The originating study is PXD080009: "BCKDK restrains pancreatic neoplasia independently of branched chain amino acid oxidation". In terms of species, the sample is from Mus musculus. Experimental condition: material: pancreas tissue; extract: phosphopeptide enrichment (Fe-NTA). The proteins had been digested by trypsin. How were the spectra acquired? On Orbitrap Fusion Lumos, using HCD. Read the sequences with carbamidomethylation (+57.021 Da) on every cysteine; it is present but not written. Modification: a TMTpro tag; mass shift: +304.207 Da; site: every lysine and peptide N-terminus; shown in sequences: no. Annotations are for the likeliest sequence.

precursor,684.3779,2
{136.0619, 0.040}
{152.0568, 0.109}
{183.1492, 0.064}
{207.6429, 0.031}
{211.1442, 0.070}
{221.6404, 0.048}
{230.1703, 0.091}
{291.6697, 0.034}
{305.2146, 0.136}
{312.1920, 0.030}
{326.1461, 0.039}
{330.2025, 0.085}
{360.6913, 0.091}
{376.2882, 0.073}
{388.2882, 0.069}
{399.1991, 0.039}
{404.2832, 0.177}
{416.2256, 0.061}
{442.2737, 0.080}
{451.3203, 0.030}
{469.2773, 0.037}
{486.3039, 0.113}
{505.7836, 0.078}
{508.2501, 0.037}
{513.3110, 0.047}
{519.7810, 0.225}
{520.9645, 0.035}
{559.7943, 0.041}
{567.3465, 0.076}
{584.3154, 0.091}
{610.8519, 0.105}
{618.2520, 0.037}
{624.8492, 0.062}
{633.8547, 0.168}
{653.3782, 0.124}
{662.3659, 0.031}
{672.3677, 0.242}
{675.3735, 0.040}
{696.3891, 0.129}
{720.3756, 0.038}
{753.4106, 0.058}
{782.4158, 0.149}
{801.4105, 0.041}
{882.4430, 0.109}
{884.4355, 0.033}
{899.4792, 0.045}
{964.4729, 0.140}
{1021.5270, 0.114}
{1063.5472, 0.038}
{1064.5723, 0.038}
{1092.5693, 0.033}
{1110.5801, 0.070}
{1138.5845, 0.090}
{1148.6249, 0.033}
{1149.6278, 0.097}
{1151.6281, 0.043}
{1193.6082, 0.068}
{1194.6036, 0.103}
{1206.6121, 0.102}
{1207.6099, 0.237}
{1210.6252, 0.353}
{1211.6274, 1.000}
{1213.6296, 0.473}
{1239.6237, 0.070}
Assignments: intact tag = 305.2146 | y3-H2O = 312.1920 | y3 = 330.2025 | a1 = 376.2882 | b1 = 404.2832 | y4-NH3 = 469.2773 | y4 = 486.3039 | b6^2 = 519.7810 | b7-NH3^2 = 559.7943 | b2 = 567.3465 | b8^2 = 624.8492 | y6 = 672.3677 | precursor-H2O^2 = 675.3735 | b3 = 696.3891 | b4 = 753.4106 | y7 = 801.4105 | y8 = 964.4729 | b6-NH3 = 1021.5270
Rank 1: VYEGERPLT (firm)
Theoretical neutral mass: 1366.7417 Da; Matched intensity: 27%; Backbone bonds with an ion: 7 of 8; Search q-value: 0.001; Species: Mus musculus; Observed mass: 1366.741 Da; Order not shown by the fragments: P7-L8